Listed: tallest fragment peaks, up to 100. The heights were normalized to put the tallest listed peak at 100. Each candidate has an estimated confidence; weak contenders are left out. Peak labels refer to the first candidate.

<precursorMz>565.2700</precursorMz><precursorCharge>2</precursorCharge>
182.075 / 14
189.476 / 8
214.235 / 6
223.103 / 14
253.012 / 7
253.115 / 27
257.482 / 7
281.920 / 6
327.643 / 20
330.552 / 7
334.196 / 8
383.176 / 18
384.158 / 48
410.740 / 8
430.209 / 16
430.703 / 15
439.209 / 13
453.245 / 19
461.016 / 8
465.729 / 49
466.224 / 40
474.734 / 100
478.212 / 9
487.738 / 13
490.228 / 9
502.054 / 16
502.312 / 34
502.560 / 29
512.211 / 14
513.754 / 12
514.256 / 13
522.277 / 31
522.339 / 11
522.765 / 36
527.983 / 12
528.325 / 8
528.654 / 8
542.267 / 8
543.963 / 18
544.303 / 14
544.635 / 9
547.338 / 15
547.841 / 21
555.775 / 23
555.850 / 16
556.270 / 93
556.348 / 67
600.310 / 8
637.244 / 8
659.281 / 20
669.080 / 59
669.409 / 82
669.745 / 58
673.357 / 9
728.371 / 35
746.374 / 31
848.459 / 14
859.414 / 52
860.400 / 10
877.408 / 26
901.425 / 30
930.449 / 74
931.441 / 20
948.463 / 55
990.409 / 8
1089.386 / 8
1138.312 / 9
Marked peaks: 474.73: b8^2+ | 556.27: prec-H2O^2+ | 930.45: b8-H2O | 948.46: b8 | 859.41: b7-H2O | 465.73: b8-H2O^2+ | 384.16: y3 | 466.22: b8-NH3^2+ | 728.37: b6-H2O | 746.37: b6 | 901.43: y7 | 253.12: y2 | 877.41: b7 | 931.44: b8-NH3 | 659.28: y5 | 453.25: b4-H2O | 430.21: b7-H2O^2+ | 430.70: b7-NH3^2+ | 512.21: y4 | 439.21: b7^2+ | 860.40: b7-NH3 | 600.31: b5-H2O
Putative peptide: EVNKFQMAY
Probability: 0.99
Mods: none
Molecular formula: C51H76N12O15S
Share of listed intensity explained: 49%
Species: Homo sapiens
Observed mass: 1128.525 Da

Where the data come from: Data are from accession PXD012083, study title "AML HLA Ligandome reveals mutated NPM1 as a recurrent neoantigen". The sample comes from Homo sapiens. Experimental condition: material: peripheral blood mononuclear cells; clinical group: acute myeloid leukemia; extract: HLA-bound peptides (immunoprecipitation). Keep in mind that nobody digested this sample with a protease before measuring it. Fragmentation technique: CID.